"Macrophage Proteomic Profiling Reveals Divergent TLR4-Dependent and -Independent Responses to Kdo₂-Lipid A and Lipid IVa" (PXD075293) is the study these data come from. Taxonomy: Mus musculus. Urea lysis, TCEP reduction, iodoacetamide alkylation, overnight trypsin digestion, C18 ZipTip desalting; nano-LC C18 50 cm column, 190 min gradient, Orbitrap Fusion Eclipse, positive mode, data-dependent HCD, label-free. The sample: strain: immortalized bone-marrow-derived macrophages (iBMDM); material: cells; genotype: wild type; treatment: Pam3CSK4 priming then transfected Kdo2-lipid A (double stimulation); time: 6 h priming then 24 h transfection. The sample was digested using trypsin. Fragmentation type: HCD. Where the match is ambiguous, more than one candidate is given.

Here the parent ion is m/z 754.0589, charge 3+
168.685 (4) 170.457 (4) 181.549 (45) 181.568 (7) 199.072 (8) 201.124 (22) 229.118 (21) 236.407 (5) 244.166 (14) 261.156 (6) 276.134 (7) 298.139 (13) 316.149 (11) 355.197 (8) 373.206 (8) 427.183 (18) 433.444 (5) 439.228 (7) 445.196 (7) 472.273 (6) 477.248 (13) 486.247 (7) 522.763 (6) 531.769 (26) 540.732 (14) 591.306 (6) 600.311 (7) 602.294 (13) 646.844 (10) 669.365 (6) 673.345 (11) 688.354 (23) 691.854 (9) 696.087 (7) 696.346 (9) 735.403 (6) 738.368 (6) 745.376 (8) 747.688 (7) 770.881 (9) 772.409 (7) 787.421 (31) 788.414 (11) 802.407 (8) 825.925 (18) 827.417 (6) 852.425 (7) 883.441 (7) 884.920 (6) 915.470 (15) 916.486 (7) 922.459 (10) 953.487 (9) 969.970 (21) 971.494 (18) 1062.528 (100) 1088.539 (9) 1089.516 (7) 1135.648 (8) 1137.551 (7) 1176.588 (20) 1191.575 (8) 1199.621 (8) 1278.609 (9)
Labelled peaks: 201.12 (internal EV-CO), 229.12 (internal EV), 244.17 (y(2)), 276.13 (internal FQ), 298.14 (internal VSE-H2O), 316.15 (internal VSE), 355.20 (y(3)-H2O), 373.21 (y(3)), 472.27 (y(4)), 477.25 (b(9)-H2O 2+), 486.25 (b(9) 2+), 522.76 (y(9)-H2O 2+), 531.77 (y(9) 2+), 591.31 (b(11)-NH3 2+), 669.37 (b(6)), 673.35 (b(12) 2+), 688.35 (y(6)), 787.42 (y(7)), 852.43 (b(8)-H2O), 915.47 (y(8)), 953.49 (b(9)-H2O), 971.49 (b(9)), 1062.53 (y(9)), 1176.59 (y(10))
Putative peptide: AALHLYSNTLNFQVSEVEPK (confidence 0.99)
Mods: none | Elemental formula: C102H158N26O32 | Calculated monoisotopic mass: 2259.1535 Da | Mass error: +0.6 ppm | Cleavages seen: 10 of 19 | Measured neutral mass: 2259.155 Da